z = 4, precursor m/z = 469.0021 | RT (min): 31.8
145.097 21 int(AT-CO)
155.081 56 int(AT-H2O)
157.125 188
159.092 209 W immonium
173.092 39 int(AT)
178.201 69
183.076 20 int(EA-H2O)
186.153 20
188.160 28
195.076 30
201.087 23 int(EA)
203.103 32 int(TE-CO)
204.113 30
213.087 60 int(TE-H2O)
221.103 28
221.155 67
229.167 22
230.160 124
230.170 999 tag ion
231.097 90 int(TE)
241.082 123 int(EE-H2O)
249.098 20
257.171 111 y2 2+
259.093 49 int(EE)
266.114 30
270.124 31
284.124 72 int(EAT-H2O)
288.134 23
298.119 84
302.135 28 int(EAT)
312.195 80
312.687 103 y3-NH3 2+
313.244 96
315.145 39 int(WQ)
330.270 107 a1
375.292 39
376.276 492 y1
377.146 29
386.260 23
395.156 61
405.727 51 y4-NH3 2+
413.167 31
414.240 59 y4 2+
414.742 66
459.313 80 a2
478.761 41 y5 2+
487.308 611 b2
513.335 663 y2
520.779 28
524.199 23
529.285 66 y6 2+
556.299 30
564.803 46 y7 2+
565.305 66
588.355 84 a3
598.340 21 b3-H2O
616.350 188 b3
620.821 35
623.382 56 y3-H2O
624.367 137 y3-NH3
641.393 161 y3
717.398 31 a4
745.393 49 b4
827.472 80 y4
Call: K[TMT6plex]EEEATEWQHK[TMT6plex], probability 99%
PTMs: a TMT 6/10/11-plex tag on K1 and a TMT 6/10/11-plex tag on K11
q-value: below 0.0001
Protein's organism: Mus musculus
Residues the ladder does not order: K1-E2

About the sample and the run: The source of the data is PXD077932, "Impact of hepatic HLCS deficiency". Species of origin: Mus musculus. Sample details: run type: fraction series; material: liver; genotype: Hlcs floxed; time: 24 h fasted; tmt mix: eGFP-injected control and iCre-injected Hlcs liver knockout; fraction: 24. Digest: trypsin. Precursors were fragmented using HCD; instrument: Orbitrap Fusion Lumos.